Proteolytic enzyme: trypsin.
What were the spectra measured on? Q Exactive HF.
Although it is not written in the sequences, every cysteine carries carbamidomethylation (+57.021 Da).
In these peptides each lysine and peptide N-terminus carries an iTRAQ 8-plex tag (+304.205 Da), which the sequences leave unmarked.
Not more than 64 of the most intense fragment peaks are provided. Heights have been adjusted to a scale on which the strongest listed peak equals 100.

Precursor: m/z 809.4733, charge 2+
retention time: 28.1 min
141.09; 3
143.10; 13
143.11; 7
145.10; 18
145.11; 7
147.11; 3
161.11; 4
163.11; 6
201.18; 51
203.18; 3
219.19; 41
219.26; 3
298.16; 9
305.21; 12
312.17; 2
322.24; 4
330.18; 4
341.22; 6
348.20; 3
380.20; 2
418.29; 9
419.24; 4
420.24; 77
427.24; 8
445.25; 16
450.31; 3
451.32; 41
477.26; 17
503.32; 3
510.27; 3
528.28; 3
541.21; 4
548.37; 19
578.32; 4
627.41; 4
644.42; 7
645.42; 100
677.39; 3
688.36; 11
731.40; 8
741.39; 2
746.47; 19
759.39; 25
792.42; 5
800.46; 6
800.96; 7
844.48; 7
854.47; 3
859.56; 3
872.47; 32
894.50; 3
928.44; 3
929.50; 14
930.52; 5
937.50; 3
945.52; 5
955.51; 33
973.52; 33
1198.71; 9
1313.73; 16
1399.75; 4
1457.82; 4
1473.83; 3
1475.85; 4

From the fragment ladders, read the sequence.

Precursor record: m/z 809.4733 | charge 2+ | neutral mass 1616.932 Da.

Take water plus a proton (19.018) as the start and read the y series from the C-terminus:
y1 451.32: +432.30 = K(+304.21)
y2 548.37: +97.05 = P
y3 645.42: +97.05 = P
y4 746.47: +101.05 = T
y5 859.56: +113.09 = L/I
y? 1198.71: +339.15 = a gap, not read here
MH+ - last y ion: 419.23 = D with the terminal +304.21

b ladder as read from the N-terminus, with a proton (1.007) as the base:
b1 420.24: +419.23 = D with the terminal +304.21
b2 477.26: +57.02 = G
b4 688.36: +211.10 = a gap that may be N + P (this step gives no order)
b5 759.39: +71.03 = A
b6 872.47: +113.08 = L/I
b7 973.52: +101.05 = T
Step from the final b ion to the whole peptide (MH+ - H2O): 626.41 = a gap, not read here

From these steps alone: DG(211.10 Da)ALTPPK. Any L could be I.

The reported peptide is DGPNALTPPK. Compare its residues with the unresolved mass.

PN weighs 211.096, for the gap of 211.10.
Its calculated mass is 1616.935 Da, and the precursor gives 1616.932.

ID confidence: very strong, 99%
Annotated peaks:
ion	m/z
intact tag	305.21
b1	420.24
y1	451.32
b2	477.26
y2	548.37
y3-H2O	627.41
y3	645.42
b4	688.36
a5	731.40
b5-H2O	741.39
y4	746.47
b5	759.39
precursor-H2O++	800.46
precursor-NH3++	800.96
a6	844.48
b6-H2O	854.47
y5	859.56
b6	872.47
a7	945.52
b7-H2O	955.51
b7	973.52
y9	1198.71